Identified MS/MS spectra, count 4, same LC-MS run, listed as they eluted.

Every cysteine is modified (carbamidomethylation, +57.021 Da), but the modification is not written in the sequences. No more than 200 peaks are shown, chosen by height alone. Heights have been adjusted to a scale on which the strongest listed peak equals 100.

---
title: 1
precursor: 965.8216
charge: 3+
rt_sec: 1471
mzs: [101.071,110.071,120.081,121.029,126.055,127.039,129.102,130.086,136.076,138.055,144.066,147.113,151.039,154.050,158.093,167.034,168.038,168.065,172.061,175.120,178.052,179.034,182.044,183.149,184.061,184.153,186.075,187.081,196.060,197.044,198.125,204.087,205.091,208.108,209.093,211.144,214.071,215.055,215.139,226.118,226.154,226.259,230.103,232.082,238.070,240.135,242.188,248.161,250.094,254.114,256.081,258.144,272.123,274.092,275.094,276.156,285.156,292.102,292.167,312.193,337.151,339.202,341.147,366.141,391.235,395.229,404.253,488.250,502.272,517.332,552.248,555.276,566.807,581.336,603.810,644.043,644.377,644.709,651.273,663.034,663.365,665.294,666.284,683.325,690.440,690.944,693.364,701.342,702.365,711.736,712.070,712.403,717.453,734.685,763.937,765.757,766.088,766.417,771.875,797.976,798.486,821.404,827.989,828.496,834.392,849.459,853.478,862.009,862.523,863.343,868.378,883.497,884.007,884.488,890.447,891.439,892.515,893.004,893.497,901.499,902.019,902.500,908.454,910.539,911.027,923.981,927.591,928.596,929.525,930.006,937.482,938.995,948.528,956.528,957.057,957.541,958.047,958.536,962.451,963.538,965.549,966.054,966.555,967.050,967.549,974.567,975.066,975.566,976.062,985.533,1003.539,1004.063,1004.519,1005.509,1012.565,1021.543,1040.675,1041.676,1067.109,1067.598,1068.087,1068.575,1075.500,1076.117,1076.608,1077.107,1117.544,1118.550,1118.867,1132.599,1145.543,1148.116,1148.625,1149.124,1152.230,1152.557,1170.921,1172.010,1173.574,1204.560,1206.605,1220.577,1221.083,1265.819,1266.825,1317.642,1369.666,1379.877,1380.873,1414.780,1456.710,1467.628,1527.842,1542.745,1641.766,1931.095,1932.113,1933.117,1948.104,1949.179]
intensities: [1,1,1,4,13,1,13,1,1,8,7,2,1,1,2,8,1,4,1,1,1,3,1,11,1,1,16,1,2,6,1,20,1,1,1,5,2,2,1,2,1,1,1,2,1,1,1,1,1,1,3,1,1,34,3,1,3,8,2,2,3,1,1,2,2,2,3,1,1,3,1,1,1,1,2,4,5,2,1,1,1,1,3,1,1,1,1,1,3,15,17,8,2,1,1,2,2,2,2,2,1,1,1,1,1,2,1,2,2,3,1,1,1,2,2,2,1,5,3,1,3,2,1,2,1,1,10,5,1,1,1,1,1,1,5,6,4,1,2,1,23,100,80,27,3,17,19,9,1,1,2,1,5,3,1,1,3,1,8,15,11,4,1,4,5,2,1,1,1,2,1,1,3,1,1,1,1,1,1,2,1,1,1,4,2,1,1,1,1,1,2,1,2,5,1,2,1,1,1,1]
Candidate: QPQSQNPKLPLSILKEK and O-linked sugar of composition HexNAc1Hex1NeuAc2 (+947.323 Da), position not fixed by the fragments
Assignment confidence: very likely, 90%
Peaks accounted for: 101.071 (a1), 129.102 (y1-H2O), 138.055 (ox HexNAc fragment), 144.066 (ox HexNAc fragment), 147.113 (y1), 168.065 (ox HexNAc-2H2O), 183.149 (internal LP-CO), 184.153 (internal LP-CO M+1), 186.075 (ox HexNAc-H2O), 187.081 (ox HexNAc-H2O M+1), 204.087 (ox HexNAc), 205.091 (ox HexNAc M+1), 208.108 (b2-H2O), 211.144 (internal LP), 226.118 (b2), 226.154 (internal PK), 242.188 (internal KL), 258.144 (y2-H2O), 274.092 (ox NeuAc-H2O), 275.094 (ox NeuAc-H2O M+1), 276.156 (y2), 292.102 (ox NeuAc), 337.151 (b3-NH3), 366.141 (ox HexHexNAc), 404.253 (y3), 517.332 (y4), 552.248 (b5-NH3), 666.284 (b6-NH3), 717.453 (y6), 797.976 (y14^2), 827.989 (b15-H2O^2), 828.496 (b15-H2O^2 M+1), 862.009 (y15^2), 890.447 (b8-H2O), 891.439 (b8-NH3), 893.004 (b16-NH3^2), 902.019 (y16-NH3^2), 910.539 (y16^2), 927.591 (y8), 928.596 (y8 M+1), 974.567 (Y0^2), 975.066 (Y0^2 M+1), 975.566 (Y0^2 M+2), 976.062 (Y0^2 M+3), 1003.539 (b9-H2O), 1004.519 (b9-NH3), 1021.543 (b9), 1040.675 (y9), 1041.676 (y9 M+1), 1076.117 (Y1^2), 1265.819 (y11), 1266.825 (y11 M+1), 1414.780 (b13-NH3), 1527.842 (b14-NH3)

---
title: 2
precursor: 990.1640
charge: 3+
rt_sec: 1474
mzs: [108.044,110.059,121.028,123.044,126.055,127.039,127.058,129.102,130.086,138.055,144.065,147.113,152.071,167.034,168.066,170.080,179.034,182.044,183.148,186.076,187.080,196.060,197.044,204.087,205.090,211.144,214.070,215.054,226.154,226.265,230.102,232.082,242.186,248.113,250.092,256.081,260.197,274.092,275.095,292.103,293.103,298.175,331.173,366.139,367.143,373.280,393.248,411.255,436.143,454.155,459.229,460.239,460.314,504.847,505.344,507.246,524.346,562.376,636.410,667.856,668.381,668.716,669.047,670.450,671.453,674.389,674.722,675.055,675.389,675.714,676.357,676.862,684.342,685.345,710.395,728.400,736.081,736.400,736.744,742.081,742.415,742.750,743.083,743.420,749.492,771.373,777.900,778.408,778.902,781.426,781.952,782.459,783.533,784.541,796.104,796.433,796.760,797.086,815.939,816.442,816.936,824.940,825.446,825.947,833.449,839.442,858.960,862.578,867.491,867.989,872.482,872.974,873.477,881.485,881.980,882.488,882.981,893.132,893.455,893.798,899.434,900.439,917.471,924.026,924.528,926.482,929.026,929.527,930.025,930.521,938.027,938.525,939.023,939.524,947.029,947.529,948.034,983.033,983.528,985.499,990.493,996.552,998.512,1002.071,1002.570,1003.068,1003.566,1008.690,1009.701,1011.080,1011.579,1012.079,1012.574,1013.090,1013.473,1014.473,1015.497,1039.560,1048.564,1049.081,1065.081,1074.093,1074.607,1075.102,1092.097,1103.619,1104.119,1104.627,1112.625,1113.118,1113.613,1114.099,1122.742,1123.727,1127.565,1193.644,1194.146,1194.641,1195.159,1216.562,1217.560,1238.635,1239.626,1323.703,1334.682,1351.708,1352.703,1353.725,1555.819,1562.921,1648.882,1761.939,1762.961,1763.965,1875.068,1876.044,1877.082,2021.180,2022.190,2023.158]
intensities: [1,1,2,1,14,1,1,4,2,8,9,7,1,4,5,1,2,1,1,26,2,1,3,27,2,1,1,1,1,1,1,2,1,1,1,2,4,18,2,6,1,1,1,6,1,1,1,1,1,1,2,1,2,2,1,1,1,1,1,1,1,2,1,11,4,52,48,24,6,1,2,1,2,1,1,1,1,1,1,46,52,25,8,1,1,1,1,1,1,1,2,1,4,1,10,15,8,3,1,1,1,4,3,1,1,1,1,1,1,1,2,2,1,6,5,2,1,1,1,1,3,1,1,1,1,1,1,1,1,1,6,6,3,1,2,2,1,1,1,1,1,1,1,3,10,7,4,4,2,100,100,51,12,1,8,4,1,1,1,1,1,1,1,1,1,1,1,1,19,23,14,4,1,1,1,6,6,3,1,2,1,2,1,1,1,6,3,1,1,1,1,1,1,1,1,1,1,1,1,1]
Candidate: SSRQPQSQNPKLPLSILK plus O-linked sugar of composition HexNAc1Hex1NeuAc2 (+947.323 Da), site not determined
Assignment confidence: very likely, 90%
Peaks accounted for: 129.102 (y1-H2O), 130.086 (y1-NH3), 138.055 (ox HexNAc fragment), 144.065 (ox HexNAc fragment), 147.113 (y1), 168.066 (ox HexNAc-2H2O), 183.148 (internal LP-CO), 186.076 (ox HexNAc-H2O), 187.080 (ox HexNAc-H2O M+1), 204.087 (ox HexNAc), 205.090 (ox HexNAc M+1), 211.144 (internal LP), 226.154 (internal PK), 242.186 (y2-H2O), 260.197 (y2), 274.092 (ox NeuAc-H2O), 275.095 (ox NeuAc-H2O M+1), 292.103 (ox NeuAc), 293.103 (ox NeuAc M+1), 298.175 (internal PLS), 366.139 (ox HexHexNAc), 367.143 (ox HexHexNAc M+1), 459.229 (b4), 460.314 (y4), 504.847 (y9^2), 505.344 (y9^2 M+1), 524.346 (internal PLSIL), 636.410 (internal PKLPLS), 670.450 (y6), 671.453 (y6 M+1), 674.389 (Y0^3), 674.722 (Y0^3 M+1), 675.055 (Y0^3 M+2), 675.389 (Y0^3 M+3), 676.357 (b12^2), 676.862 (b12^2 M+1), 684.342 (b6), 685.345 (b6 M+1), 742.081 (Y1^3), 742.415 (Y1^3 M+1), 742.750 (Y1^3 M+2), 743.083 (Y1^3 M+3), 783.533 (y7), 784.541 (y7 M+1), 815.939 (b15-H2O^2), 816.442 (b15-H2O^2 M+1), 816.936 (b15-H2O^2 M+2), 824.940 (b15^2), 825.446 (b15^2 M+1), 825.947 (b15^2 M+2), 872.482 (b16-H2O^2), 881.485 (b16^2), 881.980 (b16^2 M+1), 882.488 (b16^2 M+2), 899.434 (b8), 900.439 (b8 M+1), 929.026 (b17-H2O^2), 929.527 (b17-H2O^2 M+1), 930.025 (b17-H2O^2 M+2), 930.521 (b17-H2O^2 M+3), 938.027 (b17^2), 938.525 (b17^2 M+1), 939.023 (b17^2 M+2), 939.524 (b17^2 M+3), 1008.690 (y9), 1009.701 (y9 M+1), 1011.080 (Y0^2), 1011.579 (Y0^2 M+1), 1012.079 (Y0^2 M+2), 1012.574 (Y0^2 M+3), 1013.473 (b9), 1014.473 (b9 M+1), 1112.625 (Y1^2), 1113.118 (Y1^2 M+1), 1113.613 (Y1^2 M+2), 1238.635 (b11), 1351.708 (b12), 1352.703 (b12 M+1), 1562.921 (y14)

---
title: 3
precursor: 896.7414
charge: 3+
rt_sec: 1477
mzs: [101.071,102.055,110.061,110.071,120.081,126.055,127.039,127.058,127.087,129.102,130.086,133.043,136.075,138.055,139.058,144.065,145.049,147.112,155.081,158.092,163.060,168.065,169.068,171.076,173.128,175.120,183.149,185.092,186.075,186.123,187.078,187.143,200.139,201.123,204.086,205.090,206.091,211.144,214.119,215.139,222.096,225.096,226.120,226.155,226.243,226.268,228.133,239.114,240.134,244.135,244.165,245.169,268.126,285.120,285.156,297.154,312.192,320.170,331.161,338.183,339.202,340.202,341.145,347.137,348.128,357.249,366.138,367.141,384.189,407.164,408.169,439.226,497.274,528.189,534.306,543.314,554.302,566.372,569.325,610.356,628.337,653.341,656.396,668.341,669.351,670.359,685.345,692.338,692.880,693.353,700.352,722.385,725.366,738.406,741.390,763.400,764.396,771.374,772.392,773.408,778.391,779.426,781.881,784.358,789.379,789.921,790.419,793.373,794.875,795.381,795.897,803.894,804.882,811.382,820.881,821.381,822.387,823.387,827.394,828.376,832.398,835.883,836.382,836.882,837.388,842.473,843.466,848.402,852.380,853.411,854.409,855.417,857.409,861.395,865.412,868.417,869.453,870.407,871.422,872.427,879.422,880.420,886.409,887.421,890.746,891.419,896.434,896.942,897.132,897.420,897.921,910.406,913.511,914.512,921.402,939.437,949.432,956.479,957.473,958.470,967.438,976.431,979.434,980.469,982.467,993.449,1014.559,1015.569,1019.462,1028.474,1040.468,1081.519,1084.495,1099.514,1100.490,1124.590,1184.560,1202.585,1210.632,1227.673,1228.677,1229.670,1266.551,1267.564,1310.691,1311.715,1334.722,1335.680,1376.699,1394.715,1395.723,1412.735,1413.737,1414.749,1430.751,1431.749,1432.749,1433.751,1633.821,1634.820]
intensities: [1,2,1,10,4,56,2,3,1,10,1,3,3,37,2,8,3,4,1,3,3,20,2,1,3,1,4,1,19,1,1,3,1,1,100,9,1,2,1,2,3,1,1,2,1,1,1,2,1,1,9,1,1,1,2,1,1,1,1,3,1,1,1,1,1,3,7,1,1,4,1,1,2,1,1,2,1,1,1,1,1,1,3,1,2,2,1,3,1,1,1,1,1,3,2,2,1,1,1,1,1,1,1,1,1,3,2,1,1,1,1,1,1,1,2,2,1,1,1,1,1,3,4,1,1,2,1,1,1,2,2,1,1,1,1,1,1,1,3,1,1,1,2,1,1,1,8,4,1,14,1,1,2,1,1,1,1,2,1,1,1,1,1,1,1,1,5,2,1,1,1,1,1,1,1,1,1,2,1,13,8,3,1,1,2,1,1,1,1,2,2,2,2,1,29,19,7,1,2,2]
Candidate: N[+1460.5288]VTAWLGEPLK
Assignment confidence: very likely, 90%
Mods: an N-glycan of composition HexNAc4Hex4 on N1
Theoretical neutral mass: 2687.1947 Da
Error: +2.8 ppm
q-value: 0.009
Residues the ladder does not order: N1-V2, G7-E8, P9-L10
Peaks accounted for: 102.055 (E immonium), 129.102 (y1-H2O), 138.055 (ox HexNAc fragment), 139.058 (ox HexNAc fragment M+1), 144.065 (ox HexNAc fragment), 147.112 (y1), 168.065 (ox HexNAc-2H2O), 169.068 (ox HexNAc-2H2O M+1), 173.128 (internal VT-CO), 183.149 (internal PL-CO), 186.075 (ox HexNAc-H2O), 186.123 (a2), 187.078 (ox HexNAc-H2O M+1), 201.123 (internal VT), 204.086 (ox HexNAc), 205.090 (ox HexNAc M+1), 206.091 (ox HexNAc M+2), 211.144 (internal PL), 214.119 (b2), 357.249 (y3), 366.138 (ox HexHexNAc), 367.141 (ox HexHexNAc M+1), 528.189 (ox Hex2HexNAc), 543.314 (y5), 656.396 (y6), 725.366 (b7-NH3), 842.473 (y7), 853.411 (b8-H2O), 854.409 (b8-NH3), 855.417 (b8-NH3 M+1), 871.422 (b8), 872.427 (b8 M+1), 913.511 (y8), 914.512 (y8 M+1), 1014.559 (y9), 1015.569 (y9 M+1), 1227.673 (Y0), 1228.677 (Y0 M+1), 1229.670 (Y0 M+2), 1430.751 (Y1), 1431.749 (Y1 M+1), 1432.749 (Y1 M+2), 1433.751 (Y1 M+3), 1633.821 (Y2), 1634.820 (Y2 M+1)

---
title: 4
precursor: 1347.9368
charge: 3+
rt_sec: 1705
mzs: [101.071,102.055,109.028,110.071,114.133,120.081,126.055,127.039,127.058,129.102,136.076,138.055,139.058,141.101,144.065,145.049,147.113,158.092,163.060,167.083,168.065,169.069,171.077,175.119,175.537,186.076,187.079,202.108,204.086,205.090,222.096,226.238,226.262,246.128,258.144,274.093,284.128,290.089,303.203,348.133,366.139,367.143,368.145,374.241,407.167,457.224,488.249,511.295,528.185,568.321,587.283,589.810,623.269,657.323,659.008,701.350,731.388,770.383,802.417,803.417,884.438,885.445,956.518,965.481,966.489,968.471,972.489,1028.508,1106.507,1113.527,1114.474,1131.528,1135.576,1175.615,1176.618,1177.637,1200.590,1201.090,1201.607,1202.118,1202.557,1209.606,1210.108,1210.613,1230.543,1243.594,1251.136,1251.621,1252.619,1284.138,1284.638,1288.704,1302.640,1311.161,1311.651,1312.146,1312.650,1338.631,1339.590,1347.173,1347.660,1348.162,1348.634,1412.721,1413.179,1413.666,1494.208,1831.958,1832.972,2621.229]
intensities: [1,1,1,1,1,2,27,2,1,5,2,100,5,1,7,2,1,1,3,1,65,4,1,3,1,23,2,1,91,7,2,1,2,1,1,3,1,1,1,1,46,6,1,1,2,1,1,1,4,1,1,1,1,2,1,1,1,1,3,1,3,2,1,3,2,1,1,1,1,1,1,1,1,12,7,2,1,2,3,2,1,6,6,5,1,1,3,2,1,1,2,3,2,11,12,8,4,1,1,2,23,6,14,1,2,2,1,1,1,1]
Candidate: LCQN[+1622.5816]ASLDDILPIYAYGHAVGK isolated at M+1
Assignment confidence: very likely, 90%
Mods: an N-glycan of composition HexNAc4Hex5 on N4
Theoretical neutral mass: 4039.7865 Da
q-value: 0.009
Residues the ladder does not order: L1-A5, S6-I10, P12-I13, G17-H18, A19-G21
Peaks accounted for: 101.071 (Q immonium), 110.071 (H immonium), 129.102 (y1-H2O), 136.076 (Y immonium), 138.055 (ox HexNAc fragment), 139.058 (ox HexNAc fragment M+1), 144.065 (ox HexNAc fragment), 147.113 (y1), 168.065 (ox HexNAc-2H2O), 169.069 (ox HexNAc-2H2O M+1), 186.076 (ox HexNAc-H2O), 187.079 (ox HexNAc-H2O M+1), 204.086 (ox HexNAc), 205.090 (ox HexNAc M+1), 366.139 (ox HexHexNAc), 367.143 (ox HexHexNAc M+1), 368.145 (ox HexHexNAc M+2), 374.241 (y4), 528.185 (ox Hex2HexNAc), 568.321 (y6), 731.388 (y7), 802.417 (y8), 803.417 (y8 M+1), 965.481 (y9), 966.489 (y9 M+1), 1175.615 (y11), 1176.618 (y11 M+1), 1209.606 (Y0^2), 1210.108 (Y0^2 M+1), 1210.613 (Y0^2 M+2), 1243.594 (b11), 1288.704 (y12), 1311.161 (Y1^2), 1831.958 (y17), 1832.972 (y17 M+1)

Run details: Digest: trypsin. Recorded on Orbitrap Exploris 480.